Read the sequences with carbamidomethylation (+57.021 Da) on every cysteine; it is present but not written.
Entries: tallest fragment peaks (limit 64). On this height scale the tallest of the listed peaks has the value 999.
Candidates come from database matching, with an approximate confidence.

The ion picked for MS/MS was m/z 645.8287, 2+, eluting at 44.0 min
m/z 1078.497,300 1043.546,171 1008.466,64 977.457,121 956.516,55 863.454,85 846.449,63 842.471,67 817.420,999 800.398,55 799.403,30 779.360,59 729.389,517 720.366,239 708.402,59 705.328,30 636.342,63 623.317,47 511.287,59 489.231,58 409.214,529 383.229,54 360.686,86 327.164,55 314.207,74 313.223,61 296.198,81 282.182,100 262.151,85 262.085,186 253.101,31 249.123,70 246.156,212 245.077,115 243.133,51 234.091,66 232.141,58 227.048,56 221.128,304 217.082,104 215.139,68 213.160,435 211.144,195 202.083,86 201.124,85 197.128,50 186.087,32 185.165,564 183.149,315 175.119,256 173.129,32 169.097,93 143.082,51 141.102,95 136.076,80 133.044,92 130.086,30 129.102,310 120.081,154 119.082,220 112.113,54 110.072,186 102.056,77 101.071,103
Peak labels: 102.056 [imm(E)], 120.081 [imm(F)], 133.044 [imm(C(cam))], 141.102 [PA-CO internal], 169.097 [PA internal], 173.129 [VT-CO internal], 175.119 [y1], 185.165 [a2], 201.124 [VT internal], 213.160 [b2], 234.091 [TC-CO internal], 262.085 [TC internal], 296.198 [b3-H2O], 314.207 [b3], 360.686 [y6^2+], 409.214 [y7^2+], 489.231 [y8^2+], 623.317 [y5], 720.366 [y6], 799.403 [y7-H2O], 800.398 [y7-NH3], 817.420 [y7], 977.457 [y8], 1078.497 [y9]
Putative peptide: LVTCPPAEFTR
Certainty: 99%
Matched intensity: 52%
Cleavages seen: 6 of 10
Neutral mass: 1289.643 Da
Order not fixed by the main ion series: L1-V2, A7-T10
Likely co-fragmented peptide: TFSNLPETQVR (2+, m/z 646.34): 249.123 [b2], 729.389 [y6], 842.471 [y7], 956.516 [y8], 1043.546 [y9]

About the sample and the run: Source species: Myxococcus xanthus DK 1622. Sample details: strain: DK1622 derivative. The protease used was trypsin. Acquired on Q Exactive.